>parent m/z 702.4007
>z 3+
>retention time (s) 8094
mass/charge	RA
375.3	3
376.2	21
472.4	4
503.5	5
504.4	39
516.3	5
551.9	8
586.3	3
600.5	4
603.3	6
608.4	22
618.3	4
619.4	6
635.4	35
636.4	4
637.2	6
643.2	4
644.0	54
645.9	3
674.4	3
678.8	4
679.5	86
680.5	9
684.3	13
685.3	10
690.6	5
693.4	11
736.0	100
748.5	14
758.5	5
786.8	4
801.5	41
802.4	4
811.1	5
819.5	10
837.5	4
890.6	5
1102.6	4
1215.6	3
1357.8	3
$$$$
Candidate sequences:
- (tmt)-MVGQLSEGAIAAIMQK(tmt): 99%
Molecular formula: C86[13C]8H163N21[15N]2O26S2 | Share of listed intensity explained: 81% | Backbone bonds with an ion: 9 of 15 | Protein's organism: Homo sapiens | Residues whose order the peaks leave open: M1-L5, S6-G8
Fragment ions: y1 (376.2) | y2 (504.4) | b8++ (516.3) | b9++ (551.9) | b10++ (608.4) | y3-NH3 (618.3) | y3 (635.4) | y3 iso1 (636.4) | b11++ (644.0) | y11++ (674.4) | b12++ (679.5) | b13++ (736.0) | y4 (748.5) | b5 (758.5) | b14++ or y5-H2O (801.5) | y5 (819.5) | y6 (890.6) | b9 (1102.6) | b10 (1215.6) | b12 (1357.8)

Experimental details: Origin (species): Homo sapiens. Sample details: fraction: 5. Digestion was done with trypsin. Fragmentation: CID; instrument: Orbitrap Fusion Lumos. Expect fragment mass errors of up to 0.5 m/z.